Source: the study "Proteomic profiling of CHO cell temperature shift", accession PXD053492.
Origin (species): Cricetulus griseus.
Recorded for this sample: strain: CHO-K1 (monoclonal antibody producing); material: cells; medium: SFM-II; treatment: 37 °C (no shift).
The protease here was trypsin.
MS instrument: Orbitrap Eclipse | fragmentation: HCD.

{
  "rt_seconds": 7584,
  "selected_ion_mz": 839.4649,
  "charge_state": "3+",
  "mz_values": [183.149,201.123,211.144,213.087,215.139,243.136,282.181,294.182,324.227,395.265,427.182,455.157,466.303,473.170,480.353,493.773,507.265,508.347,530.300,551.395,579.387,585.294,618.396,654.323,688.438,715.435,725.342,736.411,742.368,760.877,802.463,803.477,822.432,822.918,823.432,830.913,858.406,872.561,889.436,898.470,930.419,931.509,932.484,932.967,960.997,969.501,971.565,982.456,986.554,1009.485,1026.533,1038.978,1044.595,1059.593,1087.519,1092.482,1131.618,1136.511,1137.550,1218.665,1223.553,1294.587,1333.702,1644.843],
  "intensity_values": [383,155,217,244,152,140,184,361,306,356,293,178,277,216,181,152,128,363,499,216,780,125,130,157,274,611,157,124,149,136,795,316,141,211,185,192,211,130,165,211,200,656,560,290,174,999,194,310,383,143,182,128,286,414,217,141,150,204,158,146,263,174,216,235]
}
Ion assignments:
  282.181 b3
  294.182 internal-PPV
  324.227 internal-PLL
  395.265 b4
  427.182 internal-PDVD
  480.353 a5
  508.347 b5
  551.395 a6
  579.387 b6
  715.435 y7
  802.463 y8
  822.918 y16²⁺
  872.561 b9
  931.509 y9
  960.997 y19-NH3²⁺
  969.501 y19²⁺
  1044.595 y10
  1131.618 y11
  1218.665 y12
  1333.702 y13
  1644.843 y16
Assignment: LAPLLAPPVPDVDSSLESPTGSLLK
Est. probability: 99%
Modifications: none | Elemental formula: C114H190N26O37 | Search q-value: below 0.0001 | Neutral mass: 2515.373 Da | Residues whose order the peaks leave open: L1-P3, P7-V9, P10-V12, P19-K25